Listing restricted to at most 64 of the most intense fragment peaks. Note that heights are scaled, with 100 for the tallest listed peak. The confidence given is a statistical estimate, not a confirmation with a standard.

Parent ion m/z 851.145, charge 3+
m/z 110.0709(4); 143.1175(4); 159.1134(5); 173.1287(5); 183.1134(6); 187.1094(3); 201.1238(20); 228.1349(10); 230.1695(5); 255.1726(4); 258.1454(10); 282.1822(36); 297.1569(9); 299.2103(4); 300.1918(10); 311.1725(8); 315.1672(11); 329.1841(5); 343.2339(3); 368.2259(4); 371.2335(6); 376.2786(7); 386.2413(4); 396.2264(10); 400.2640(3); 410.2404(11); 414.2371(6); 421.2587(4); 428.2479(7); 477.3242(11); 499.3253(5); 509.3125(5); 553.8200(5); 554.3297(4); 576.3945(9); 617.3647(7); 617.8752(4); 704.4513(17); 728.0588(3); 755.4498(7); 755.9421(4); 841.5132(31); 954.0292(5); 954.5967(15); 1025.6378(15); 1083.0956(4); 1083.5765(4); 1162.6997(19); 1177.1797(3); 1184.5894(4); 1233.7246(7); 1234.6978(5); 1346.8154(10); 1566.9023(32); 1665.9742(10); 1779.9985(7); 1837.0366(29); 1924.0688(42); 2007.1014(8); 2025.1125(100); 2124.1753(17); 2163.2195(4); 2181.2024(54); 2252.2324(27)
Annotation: 376.28 y1 | 477.32 y2 | 576.39 y3 | 704.45 y4 | 841.51 y5 | 421.26 y5^2 | 954.60 y6 | 1025.64 y7 | 1162.70 y8 | 1233.72 y9 | 617.36 y9^2 | 1346.82 y10 | 755.45 y11^2 | 1566.90 y12 | 1665.97 y13 | 1780.00 y14 | 1837.04 y15 | 1924.07 y16 | 2025.11 y17 | 2124.18 y18 | 2181.20 y19 | 2252.23 y20 | 201.12 b2 | 300.19 b3 | 371.23 b4 | 428.25 b5 | 954.03 y16-NH3^2 | 2007.10 y17-H2O | 2163.22 y19-H2O | 183.11 b2-H2O | 282.18 b3-H2O | 410.24 b5-H2O | 509.31 b6-H2O | 173.13 a2 | 343.23 a4 | 159.11 int SV-CO | 187.11 int SV | 228.13 int QV | 258.15 int SVA | 311.17 int QVT-H2O | 315.17 int SVAG | 329.18 int QVT | 110.07 imm. H | 230.17 tag ion
Putative peptide: ISVAGVTSGNVGYLAHAIHQVTK[TMT6plex] 99%
Modified residues: a TMT 6/10/11-plex tag on K23; Chemical formula: C111[13C]4H188N31[15N]O33; Share of listed intensity explained: 88%; Backbone bonds with an ion: 21 of 22; Source protein: Aspartate aminotransferase, mitochondrial (Got2, P05202); Position in protein: 408-430; Species: Mus musculus

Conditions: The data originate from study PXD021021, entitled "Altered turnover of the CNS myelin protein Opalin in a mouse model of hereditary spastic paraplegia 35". Species: Mus musculus. Conditions of this sample: material: brain myelin; mixed conditions: wild type and FA2H knockout at 6, 13 and 17 months. Protease: trypsin. Instrument: LTQ Orbitrap Velos. Charge deconvolution was applied to those fragments whose charge was readable.